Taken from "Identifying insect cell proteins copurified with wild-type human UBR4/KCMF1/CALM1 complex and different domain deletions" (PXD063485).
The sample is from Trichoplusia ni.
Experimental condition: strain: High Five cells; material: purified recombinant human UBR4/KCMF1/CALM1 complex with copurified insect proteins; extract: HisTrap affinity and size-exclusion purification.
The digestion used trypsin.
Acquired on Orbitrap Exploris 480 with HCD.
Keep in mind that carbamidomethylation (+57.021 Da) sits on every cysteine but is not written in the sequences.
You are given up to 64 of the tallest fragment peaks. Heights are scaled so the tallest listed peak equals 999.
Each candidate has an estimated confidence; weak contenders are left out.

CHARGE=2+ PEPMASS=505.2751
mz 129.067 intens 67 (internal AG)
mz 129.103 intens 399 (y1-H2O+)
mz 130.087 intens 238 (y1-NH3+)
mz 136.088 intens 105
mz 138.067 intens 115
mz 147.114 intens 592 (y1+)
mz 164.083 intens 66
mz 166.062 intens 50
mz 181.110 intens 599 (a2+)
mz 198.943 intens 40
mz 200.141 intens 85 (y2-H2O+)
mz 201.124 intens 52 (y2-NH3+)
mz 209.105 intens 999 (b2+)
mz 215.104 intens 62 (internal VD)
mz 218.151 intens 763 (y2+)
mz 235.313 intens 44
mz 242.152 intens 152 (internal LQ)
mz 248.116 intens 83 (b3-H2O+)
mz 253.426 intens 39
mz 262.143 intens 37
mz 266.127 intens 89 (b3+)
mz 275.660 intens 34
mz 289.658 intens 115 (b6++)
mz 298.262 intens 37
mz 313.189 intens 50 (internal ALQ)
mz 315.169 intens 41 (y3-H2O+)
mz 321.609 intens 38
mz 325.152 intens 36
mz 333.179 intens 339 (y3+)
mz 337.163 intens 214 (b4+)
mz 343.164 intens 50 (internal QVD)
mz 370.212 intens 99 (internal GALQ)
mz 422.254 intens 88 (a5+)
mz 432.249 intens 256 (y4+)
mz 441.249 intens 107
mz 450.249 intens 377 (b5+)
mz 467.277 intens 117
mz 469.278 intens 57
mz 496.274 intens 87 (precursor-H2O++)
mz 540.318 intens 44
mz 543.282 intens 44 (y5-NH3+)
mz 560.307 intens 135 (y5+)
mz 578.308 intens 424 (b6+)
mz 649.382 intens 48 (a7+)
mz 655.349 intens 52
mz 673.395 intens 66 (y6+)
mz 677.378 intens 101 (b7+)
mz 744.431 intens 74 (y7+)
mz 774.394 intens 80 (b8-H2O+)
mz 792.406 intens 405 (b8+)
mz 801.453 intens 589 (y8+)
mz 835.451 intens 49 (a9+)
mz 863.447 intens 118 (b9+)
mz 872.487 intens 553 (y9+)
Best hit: HAGALQVDAK
Confidence: 99%
Next best: n/a
Modified residues: none
Chemical formula: C43H72N14O14
Cleavages seen: 9 of 9
Precursor neutral mass: 1008.536 Da